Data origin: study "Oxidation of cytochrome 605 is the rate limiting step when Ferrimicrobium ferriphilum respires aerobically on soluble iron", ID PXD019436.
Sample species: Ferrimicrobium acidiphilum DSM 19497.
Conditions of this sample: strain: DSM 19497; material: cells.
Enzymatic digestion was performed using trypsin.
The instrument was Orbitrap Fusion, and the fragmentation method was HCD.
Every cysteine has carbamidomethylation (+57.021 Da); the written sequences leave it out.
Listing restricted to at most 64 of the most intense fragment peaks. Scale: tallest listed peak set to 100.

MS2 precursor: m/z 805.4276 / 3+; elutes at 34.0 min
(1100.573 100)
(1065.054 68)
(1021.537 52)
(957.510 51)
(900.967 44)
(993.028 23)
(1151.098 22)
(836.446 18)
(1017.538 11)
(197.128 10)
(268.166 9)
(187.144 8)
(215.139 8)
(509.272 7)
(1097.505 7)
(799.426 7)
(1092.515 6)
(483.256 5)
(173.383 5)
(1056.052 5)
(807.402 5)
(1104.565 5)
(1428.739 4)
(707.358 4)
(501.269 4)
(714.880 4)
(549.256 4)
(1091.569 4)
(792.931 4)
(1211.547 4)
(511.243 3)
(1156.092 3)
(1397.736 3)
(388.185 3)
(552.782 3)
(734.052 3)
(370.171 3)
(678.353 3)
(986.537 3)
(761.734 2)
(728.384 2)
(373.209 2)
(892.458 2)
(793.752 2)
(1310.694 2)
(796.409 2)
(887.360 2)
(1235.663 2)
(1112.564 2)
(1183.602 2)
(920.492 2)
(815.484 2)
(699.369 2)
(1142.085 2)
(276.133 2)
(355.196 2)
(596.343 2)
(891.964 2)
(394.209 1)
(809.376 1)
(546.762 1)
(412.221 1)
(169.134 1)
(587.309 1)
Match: LTASGAIESRPGGISPLQ(deam)EFQVR
Confidence: high
Competing matches: LTASGAIESRPGGISPLQEFQ(deam)VR - very low
Modified residues: deamidation on Q18 | Elemental formula: C105H172N30O35 | From protein: Trigger factor (tig, A0A0D8FY46) | Species: Ferrimicrobium acidiphilum
What each peak is under the best match: 1100.573 is y21++; 1065.054 is y20++; 1021.537 is y19++; 957.510 is y17++; 900.967 is y16++; 993.028 is y18++; 1151.098 is y22++; 836.446 is y15++; 1017.538 is y8; 197.128 is b2-H2O; 268.166 is b3-H2O; 187.144 is a2; 215.139 is b2; 509.272 is y8++; 799.426 is precursor-H2O+++; 483.256 is b6-H2O; 1056.052 is y20-H2O++; 807.402 is y6; 1104.565 is y9; 1428.739 is y13; 501.269 is b6; 714.880 is y13++; 1091.569 is y21-H2O++; 792.931 is y14++; 1397.736 is b15; 734.052 is y21+++; 678.353 is y5; 986.537 is b10; 373.209 is b4; 892.458 is y16-NH3++; 920.492 is y7; 699.369 is b15++; 1142.085 is y22-H2O++; 276.133 is internal FQ; 355.196 is b4-H2O; 596.343 is b7-H2O; 891.964 is y16-H2O++; 412.221 is b5-H2O